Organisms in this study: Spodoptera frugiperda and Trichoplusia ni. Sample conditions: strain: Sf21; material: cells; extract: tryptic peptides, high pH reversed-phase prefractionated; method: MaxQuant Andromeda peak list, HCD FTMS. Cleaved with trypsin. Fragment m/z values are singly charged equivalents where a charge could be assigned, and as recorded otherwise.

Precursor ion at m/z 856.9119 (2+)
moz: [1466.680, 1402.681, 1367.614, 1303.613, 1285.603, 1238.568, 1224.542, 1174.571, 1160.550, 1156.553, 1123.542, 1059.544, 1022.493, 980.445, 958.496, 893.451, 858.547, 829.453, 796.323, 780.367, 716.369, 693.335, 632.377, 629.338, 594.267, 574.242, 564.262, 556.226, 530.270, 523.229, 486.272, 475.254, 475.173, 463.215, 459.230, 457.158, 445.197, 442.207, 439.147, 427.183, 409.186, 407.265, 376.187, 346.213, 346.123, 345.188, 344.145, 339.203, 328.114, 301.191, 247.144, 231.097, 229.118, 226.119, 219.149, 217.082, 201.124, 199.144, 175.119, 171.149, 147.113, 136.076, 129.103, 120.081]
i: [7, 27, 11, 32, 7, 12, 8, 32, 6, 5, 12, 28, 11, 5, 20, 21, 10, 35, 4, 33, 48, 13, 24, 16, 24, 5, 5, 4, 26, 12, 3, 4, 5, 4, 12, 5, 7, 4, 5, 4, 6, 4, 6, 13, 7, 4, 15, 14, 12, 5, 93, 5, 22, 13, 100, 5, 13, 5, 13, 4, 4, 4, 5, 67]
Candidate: FVVEDTELSVANSM[Oxidation]R
Reliability: almost certain, 99%
Intensity explained: 83%
Bond coverage: 12 of 14
Observed mass: 1711.809 Da
Residues the ladder does not order: F1-V2, S13-M14
Assigned peaks: 175.119: y1; 409.186: y3; 523.229: y4; 594.267: y5; 693.335: y6; 780.367: y7; 893.451: y8; 1022.493: y9; 1123.542: y10; 1238.568: y11; 1367.614: y12; 1466.680: y13; 247.144: b2; 346.213: b3; 475.254: b4; 345.188: y3-CH4SO; 459.230: y4-CH4SO; 530.270: y5-CH4SO; 629.338: y6-CH4SO; 716.369: y7-CH4SO; 829.453: y8-CH4SO; 958.496: y9-CH4SO; 1059.544: y10-CH4SO; 1174.571: y11-CH4SO; 1303.613: y12-CH4SO; 1402.681: y13-CH4SO; 219.149: a2; 171.149: internal VV-CO; 199.144: internal VV; 201.124: internal LS; 217.082: internal DT; 229.118: internal VE; 231.097: internal TE; 328.114: internal EDT-H2O; 344.145: internal VED; 346.123: internal EDT; 445.197: internal VEDT; 120.081: immonium F